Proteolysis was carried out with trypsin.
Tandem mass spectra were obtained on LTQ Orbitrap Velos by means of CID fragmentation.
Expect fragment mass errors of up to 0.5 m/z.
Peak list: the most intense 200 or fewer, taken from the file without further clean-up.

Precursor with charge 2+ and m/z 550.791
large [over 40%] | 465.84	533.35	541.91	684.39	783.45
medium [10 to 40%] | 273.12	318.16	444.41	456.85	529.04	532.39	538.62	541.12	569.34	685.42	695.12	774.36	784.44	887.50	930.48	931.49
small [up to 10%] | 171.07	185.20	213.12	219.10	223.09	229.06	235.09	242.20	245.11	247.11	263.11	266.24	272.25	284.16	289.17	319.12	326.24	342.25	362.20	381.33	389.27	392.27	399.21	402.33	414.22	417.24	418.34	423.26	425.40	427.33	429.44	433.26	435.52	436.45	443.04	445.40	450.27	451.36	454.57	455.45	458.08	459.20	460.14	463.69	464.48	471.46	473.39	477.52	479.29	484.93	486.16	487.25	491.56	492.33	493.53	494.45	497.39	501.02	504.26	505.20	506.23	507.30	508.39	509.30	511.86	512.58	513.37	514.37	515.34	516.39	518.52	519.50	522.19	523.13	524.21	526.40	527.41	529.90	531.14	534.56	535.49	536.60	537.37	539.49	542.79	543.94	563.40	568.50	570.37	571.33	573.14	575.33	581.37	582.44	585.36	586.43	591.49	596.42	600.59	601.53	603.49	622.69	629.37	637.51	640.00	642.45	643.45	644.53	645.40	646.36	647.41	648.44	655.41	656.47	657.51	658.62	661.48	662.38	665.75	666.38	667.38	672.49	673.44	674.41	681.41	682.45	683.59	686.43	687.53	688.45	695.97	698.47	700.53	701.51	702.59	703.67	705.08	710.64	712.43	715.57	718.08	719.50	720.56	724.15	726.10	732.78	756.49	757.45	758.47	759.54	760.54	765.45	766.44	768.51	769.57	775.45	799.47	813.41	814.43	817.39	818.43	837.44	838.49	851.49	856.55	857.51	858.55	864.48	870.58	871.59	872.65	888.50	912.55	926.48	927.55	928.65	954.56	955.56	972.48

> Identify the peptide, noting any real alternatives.
* GLFVDGIDHK (confidence 99%)

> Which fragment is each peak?
ion	m/z
y2	284.16
b3	318.16
a4	389.27
y3	399.21
b4	417.24
b4 iso1	418.34
y8^2	465.84
b5	532.39
precursor-H2O^2	541.91
y5	569.34
y5 iso1	570.37
y6-H2O	666.38
y6	684.39
y6 iso1	685.42
y7-H2O	765.45
y7	783.45
y7 iso1	784.44
y8	930.48
y8 iso1	931.49
b9	954.56
b9 iso1	955.56

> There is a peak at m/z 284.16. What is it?
Peak at m/z 284.16, assigned y2: the last 2 residues (HK), charge 1+.

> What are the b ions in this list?
b3, b4, b5 and b9.

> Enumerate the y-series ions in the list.
y2, y3, y5, y6, y7 and y8.

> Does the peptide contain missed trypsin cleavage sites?
Missed cleavages: none.